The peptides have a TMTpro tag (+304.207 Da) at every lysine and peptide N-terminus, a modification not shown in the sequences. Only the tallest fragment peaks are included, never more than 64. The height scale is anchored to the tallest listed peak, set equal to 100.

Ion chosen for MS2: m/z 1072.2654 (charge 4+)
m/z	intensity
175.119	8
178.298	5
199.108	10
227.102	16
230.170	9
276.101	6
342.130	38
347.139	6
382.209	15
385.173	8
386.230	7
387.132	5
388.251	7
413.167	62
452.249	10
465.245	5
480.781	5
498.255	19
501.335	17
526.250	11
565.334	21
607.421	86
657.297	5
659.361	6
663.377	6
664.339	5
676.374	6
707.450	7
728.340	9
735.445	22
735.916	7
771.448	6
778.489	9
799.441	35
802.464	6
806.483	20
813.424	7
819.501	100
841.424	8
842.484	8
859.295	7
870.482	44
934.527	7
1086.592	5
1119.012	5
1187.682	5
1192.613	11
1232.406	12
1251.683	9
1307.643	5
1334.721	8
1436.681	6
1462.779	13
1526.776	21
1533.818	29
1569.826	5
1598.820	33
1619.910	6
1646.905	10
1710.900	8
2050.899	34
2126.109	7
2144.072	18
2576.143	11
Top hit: M[Oxidation]LPHAPGVQM[Oxidation]QAIPEDAIPEESGDEDEEDPDKR, fairly high
Mass error: +0.9 ppm | Share of listed intensity explained: 74% | Cleavages seen: 15 of 32 | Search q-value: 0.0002 | Protein match: Histone deacetylase 1 (Hdac1, O09106) | Residues: 372-404 | Species: Mus musculus | Precursor neutral mass: 4285.032 Da
What each peak is:
175.119	8	y1
178.298	5	none
199.108	10	internal PE-CO
227.102	16	internal PE
230.170	9	none
276.101	6	internal QM[Oxidation]
342.130	38	internal PED
347.139	6	internal M[Oxidation]QA
382.209	15	internal PGVQ
385.173	8	none
386.230	7	none
387.132	5	none
388.251	7	none
413.167	62	internal PEDA
452.249	10	b1
465.245	5	none
480.781	5	none
498.255	19	none
501.335	17	b2-CH4SO
526.250	11	internal PEDAI
565.334	21	b2
607.421	86	y2
657.297	5	none
659.361	6	none
663.377	6	none
664.339	5	none
676.374	6	none
707.450	7	none
728.340	9	none
735.445	22	b4-CH4SO
735.916	7	none
771.448	6	a4
778.489	9	none
799.441	35	b4
802.464	6	none
806.483	20	b5-CH4SO
813.424	7	none
819.501	100	y4
841.424	8	none
842.484	8	a5
859.295	7	none
870.482	44	b5
934.527	7	y5
1086.592	5	none
1119.012	5	none
1187.682	5	b9-CH4SO
1192.613	11	y7
1232.406	12	none
1251.683	9	b9
1307.643	5	y8
1334.721	8	b10-CH4SO
1436.681	6	y9
1462.779	13	b11-CH4SO
1526.776	21	b11
1533.818	29	b12-CH4SO
1569.826	5	none
1598.820	33	none
1619.910	6	none
1646.905	10	b13-CH4SO
1710.900	8	b13
2050.899	34	y15
2126.109	7	none
2144.072	18	none
2576.143	11	y20

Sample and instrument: Derived from Mus musculus. The sample: strain: C57BL/6J; genotype: wild type; mixed in run: ages 6, 15, 24 and 30 months. The peptides result from digestion with trypsin. Spectrometer: Orbitrap Fusion Lumos.